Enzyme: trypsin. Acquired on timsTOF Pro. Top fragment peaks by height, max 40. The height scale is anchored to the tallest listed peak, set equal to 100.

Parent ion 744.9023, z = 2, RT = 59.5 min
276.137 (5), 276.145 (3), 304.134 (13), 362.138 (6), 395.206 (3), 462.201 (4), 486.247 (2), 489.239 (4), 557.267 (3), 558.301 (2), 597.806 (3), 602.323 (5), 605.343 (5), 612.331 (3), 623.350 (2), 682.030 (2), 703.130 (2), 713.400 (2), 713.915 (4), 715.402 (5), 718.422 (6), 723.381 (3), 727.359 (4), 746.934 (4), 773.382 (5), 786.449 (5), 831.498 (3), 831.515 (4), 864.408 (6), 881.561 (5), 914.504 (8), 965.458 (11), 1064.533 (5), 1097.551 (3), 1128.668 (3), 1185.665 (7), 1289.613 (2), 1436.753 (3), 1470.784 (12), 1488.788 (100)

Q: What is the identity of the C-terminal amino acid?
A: R, that is, arginine.

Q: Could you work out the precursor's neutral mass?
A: Using (m/z − 1.00728) × 2, the mass is 1487.790 Da.

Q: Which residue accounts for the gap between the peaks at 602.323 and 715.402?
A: Subtraction gives 113.079, which matches the residue mass of leucine or isoleucine (L/I) (113.084).

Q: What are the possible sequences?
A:
1. M[Oxidation]GVASIQALLEGQR, 0.90

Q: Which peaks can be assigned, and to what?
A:
489.239,y4+
602.323,y5+
715.402,y6+
786.449,y7+
914.504,y8+
1185.665,y11+
304.134,b3+
462.201,b5+
557.267,b6-H2O+
276.137,a3+
1488.788,precursor+

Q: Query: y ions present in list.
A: y4, y5, y6, y7, y8 and y11.

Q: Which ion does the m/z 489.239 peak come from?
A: m/z 489.239 is identified as y4+, representing the last 4 residues (EGQR), charge 1+.

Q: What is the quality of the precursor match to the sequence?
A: The calculated m/z is 744.8956, so the error is +9.0 ppm.

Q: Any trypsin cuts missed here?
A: No, none.